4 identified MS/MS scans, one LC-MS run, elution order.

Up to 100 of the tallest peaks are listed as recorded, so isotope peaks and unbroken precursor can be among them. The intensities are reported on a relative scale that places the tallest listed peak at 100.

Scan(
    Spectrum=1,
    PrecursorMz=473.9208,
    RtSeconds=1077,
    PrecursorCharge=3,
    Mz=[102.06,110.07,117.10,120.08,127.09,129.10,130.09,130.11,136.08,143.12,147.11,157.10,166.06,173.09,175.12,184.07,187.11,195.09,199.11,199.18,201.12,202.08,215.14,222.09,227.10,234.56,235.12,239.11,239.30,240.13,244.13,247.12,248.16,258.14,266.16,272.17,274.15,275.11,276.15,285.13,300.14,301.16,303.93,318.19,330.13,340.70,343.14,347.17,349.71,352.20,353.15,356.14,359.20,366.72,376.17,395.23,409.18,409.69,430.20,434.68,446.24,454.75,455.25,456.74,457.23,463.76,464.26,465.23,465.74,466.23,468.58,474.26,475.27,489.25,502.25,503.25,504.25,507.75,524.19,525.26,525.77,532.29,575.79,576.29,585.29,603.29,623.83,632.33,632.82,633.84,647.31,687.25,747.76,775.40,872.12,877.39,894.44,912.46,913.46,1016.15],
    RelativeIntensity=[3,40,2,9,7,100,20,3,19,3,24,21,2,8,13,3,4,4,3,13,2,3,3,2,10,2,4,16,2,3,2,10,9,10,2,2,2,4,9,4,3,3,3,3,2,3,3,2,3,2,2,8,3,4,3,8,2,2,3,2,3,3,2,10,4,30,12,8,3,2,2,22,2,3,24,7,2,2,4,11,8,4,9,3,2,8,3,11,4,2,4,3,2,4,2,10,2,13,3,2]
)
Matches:
#1 [Carbamyl]-LLTHHKDHFTK [0.99]
Cleavages seen: 10 of 10
Protein match: T-complex protein 1 subunit beta (CCT2, P78371)
Location: 171-181
Measured neutral mass: 1418.741 Da
Order taken from the database: none
Ion assignments: imm. H at 110.07, imm. F at 120.08, a1 at 129.10, y1-NH3 at 130.09, a1 isotope at 130.11, y1 at 147.11, b1 at 157.10, int LT at 215.14, int TH at 239.11, int KD at 244.13, y2 at 248.16, int HK at 266.16, int HF at 285.13, int LTH at 352.20, int THH at 376.17, y3 at 395.23, y7++ at 456.74, int LTHH at 489.25, y8++ at 525.26, y8++ isotope at 525.77, y4 at 532.29, y9++ at 575.79, y9++ isotope at 576.29, y10++ at 632.33, y5 at 647.31, y6 at 775.40, y7-H2O at 894.44, y7 at 912.46, y7 isotope at 913.46

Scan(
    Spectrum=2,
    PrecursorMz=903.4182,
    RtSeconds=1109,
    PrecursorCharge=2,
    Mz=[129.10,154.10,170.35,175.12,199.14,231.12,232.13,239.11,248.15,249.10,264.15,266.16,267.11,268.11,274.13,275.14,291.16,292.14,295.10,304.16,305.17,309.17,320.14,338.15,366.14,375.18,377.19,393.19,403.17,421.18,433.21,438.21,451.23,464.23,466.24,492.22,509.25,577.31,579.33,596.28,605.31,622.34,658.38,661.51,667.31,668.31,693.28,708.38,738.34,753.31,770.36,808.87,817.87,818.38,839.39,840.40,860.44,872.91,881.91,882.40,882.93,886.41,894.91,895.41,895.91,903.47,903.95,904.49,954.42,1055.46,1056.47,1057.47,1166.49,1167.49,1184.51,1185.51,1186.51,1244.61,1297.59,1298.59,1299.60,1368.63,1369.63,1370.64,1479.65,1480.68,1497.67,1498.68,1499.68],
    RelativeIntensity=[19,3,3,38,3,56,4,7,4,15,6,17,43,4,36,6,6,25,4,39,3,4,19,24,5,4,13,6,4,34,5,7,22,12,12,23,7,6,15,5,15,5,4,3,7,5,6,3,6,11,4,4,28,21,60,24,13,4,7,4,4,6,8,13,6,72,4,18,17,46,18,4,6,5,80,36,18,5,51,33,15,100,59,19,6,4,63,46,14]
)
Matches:
#1 [Carbamyl]-KHEAIETDTAAYEER [0.99]
Cleavages seen: 14 of 14
Protein match: Spectrin beta chain, erythrocytic (SPTB, P11277)
Location: 463-477
Measured neutral mass: 1804.822 Da
Order taken from the database: none
Ion assignments: y1 at 175.12, int HE-CO at 239.11, int HE-H2O at 249.10, int HE at 267.11, int HE isotope at 268.11, b2-H2O at 291.16, b2-NH3 at 292.14, y2 at 304.16, y2 isotope at 305.17, b2 at 309.17, int HEA-H2O at 320.14, int HEA at 338.15, b3-NH3 at 421.18, y3 at 433.21, b3 at 438.21, int HEAI at 451.23, b4-NH3 at 492.22, b4 at 509.25, y4 at 596.28, b5-NH3 at 605.31, y5 at 667.31, y5 isotope at 668.31, y6 at 738.34, y14-H2O++ at 808.87, y14++ at 817.87, y14++ isotope at 818.38, y7 at 839.39, y7 isotope at 840.40, precursor-NH3++ at 894.91, precursor-NH3++ isotope at 895.41, precursor-NH3++ 2nd isotope at 895.91, y8 at 954.42, y9 at 1055.46, y9 isotope at 1056.47, y9 2nd isotope at 1057.47, y10-H2O at 1166.49, y10-H2O isotope at 1167.49, y10 at 1184.51, y10 isotope at 1185.51, y10 2nd isotope at 1186.51, y11 at 1297.59, y11 isotope at 1298.59, y11 2nd isotope at 1299.60, y12 at 1368.63, y12 isotope at 1369.63, y12 2nd isotope at 1370.64, y13-H2O at 1479.65, y13 at 1497.67, y13 isotope at 1498.68, y13 2nd isotope at 1499.68

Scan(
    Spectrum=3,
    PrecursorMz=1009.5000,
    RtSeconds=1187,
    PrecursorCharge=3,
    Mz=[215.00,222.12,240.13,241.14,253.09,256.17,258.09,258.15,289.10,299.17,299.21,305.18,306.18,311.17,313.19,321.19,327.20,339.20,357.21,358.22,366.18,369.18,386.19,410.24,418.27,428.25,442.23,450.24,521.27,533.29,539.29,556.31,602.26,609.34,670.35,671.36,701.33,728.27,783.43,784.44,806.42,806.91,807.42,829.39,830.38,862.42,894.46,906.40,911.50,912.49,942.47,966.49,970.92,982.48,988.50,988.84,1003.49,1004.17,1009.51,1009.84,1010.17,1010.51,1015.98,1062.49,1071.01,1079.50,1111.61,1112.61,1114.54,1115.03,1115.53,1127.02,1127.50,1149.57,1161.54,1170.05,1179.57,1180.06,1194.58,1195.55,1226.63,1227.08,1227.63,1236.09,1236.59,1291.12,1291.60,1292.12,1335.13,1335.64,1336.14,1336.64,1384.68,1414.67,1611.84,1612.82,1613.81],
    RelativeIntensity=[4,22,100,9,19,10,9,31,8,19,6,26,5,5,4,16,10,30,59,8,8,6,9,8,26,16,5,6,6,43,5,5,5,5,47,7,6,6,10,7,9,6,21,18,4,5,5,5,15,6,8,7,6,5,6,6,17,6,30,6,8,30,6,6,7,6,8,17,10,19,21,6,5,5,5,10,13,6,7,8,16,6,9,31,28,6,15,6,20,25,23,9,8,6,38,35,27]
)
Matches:
#1 EKVAQLEAQC[Carbamidomethyl]QEPC[Carbamidomethyl]KDTVQIHDITGK as its M+1 isotope [0.90]
Cleavages seen: 14 of 25
Protein match: Fibrinogen gamma chain (FGG, P02679)
Location: 152-177
Measured neutral mass: 3025.478 Da (M+1 peak)
Order taken from the database: E1-K2, L6-E7, A8-E12, P13-K15, T17-V18, T24-K26
Ion assignments: b2-H2O at 240.13, b2-H2O isotope at 241.14, int HD at 253.09, int PC[Carbamidomethyl] at 258.09, b2 at 258.15, int QC[Carbamidomethyl] at 289.10, int VAQ at 299.17, int KVA at 299.21, y3 at 305.18, y3 isotope at 306.18, int AQL at 313.19, b3-H2O at 339.20, b3 at 357.21, b3 isotope at 358.22, int IHD at 366.18, int PC[Carbamidomethyl]K at 386.19, b4-H2O at 410.24, y4 at 418.27, b4 at 428.25, int AQLE at 442.23, y5 at 533.29, b5-NH3 at 539.29, b5 at 556.31, int PC[Carbamidomethyl]KDT at 602.26, y6 at 670.35, y6 isotope at 671.36, int PC[Carbamidomethyl]KDTV at 701.33, y7 at 783.43, y7 isotope at 784.44, y14++ at 806.42, y15-NH3++ at 862.42, y8-NH3 at 894.46, y8 at 911.50, y8 isotope at 912.49, precursor-NH3+++ at 1003.49, y10 at 1111.61, y10 isotope at 1112.61, y19++ at 1114.54, b20-NH3++ at 1170.05, y11 at 1226.63, y21-NH3++ at 1227.08, y11 isotope at 1227.63, y23++ at 1335.13, y23++ isotope at 1335.64, y23++ 2nd isotope at 1336.14, y23++ 3rd isotope at 1336.64, y24++ at 1384.68, b12 at 1414.67

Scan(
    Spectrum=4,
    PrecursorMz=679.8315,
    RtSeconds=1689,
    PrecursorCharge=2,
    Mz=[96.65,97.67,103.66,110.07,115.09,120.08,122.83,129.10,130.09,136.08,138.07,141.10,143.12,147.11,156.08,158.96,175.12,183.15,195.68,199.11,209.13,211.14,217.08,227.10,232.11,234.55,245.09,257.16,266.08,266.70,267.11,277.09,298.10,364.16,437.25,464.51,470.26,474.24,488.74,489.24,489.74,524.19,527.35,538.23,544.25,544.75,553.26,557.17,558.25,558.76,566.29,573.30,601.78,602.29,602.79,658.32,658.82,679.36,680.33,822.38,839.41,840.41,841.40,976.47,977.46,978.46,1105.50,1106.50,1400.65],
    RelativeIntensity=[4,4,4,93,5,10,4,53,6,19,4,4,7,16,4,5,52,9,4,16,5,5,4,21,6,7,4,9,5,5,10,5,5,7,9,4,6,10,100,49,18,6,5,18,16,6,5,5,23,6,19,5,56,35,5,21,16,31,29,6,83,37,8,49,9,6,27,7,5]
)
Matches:
#1 [Carbamyl]-LPEHC[Carbamidomethyl]IEYVR [0.99]
Cleavages seen: 7 of 9
Protein match: NEDD8-activating enzyme E1 catalytic subunit (UBA3, Q8TBC4)
Location: 245-254
Measured neutral mass: 1357.648 Da
Order taken from the database: C5-I6, Y8-V9
Ion assignments: imm. H at 110.07, a1 at 129.10, imm. Y at 136.08, y1 at 175.12, int PE-CO at 199.11, int PE at 227.10, y2-NH3 at 257.16, int EH at 267.11, int HC[Carbamidomethyl] at 298.10, int PEH at 364.16, y3 at 437.25, y7++ at 488.74, y7++ isotope at 489.24, y7++ 2nd isotope at 489.74, int PEHC[Carbamidomethyl] at 524.19, y8-H2O++ at 544.25, y8-H2O++ isotope at 544.75, y8++ at 553.26, y4 at 566.29, y9++ at 601.78, y9++ isotope at 602.29, y9++ 2nd isotope at 602.79, y6-NH3 at 822.38, y6 at 839.41, y6 isotope at 840.41, y7 at 976.47, y8 at 1105.50, y8 isotope at 1106.50

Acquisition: Material from Homo sapiens was analysed. Sample conditions: material: lung tissue; clinical group: adjacent non-tumor lung; method: label-free LC-MS/MS, Q Exactive, basic reversed-phase fractionation; fraction: bRPLC fraction 09. Protease: trypsin. Precursor fragmentation: HCD.